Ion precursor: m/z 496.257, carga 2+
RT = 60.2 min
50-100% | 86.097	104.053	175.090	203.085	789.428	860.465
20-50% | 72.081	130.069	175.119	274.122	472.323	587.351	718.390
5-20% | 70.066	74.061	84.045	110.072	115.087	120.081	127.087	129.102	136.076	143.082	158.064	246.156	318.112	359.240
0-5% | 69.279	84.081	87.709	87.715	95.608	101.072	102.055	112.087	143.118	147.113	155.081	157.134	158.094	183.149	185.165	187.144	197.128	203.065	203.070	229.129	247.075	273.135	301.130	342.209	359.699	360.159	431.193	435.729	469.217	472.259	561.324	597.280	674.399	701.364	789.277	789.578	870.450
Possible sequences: {"MAAMDLLAR": "99%"}
Mods: none
Molecular formula: C41H74N12O12S2
Calculated mass: 990.4991 Da
Cleavages seen: 8 of 8
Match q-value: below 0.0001
Organism: Paracoccus denitrificans
Labelled peaks:
Imm-L/I	86.097
Imm-M	104.053
Imm-R-NH3	112.087
AA-CO internal	115.087
AA internal	143.082
y1-NH3	158.094
a2	175.090
y1	175.119
b2	203.085
y2-NH3	229.129
y2	246.156
MD internal	247.075
b3	274.122
AMD internal	318.112
y3	359.240
y6(2+)	359.699
MDL internal	360.159
AMDL internal	431.193
y4	472.323
y5	587.351
y6-NH3	701.364
y6	718.390
y7	789.428
y8	860.465

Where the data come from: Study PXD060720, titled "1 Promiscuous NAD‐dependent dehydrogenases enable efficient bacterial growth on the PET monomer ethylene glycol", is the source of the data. Sample origin: Paracoccus denitrificans SD1. Conditions of this sample: material: cells. Proteins were proteolysed with trypsin. Instrument: Orbitrap Exploris 480, HCD.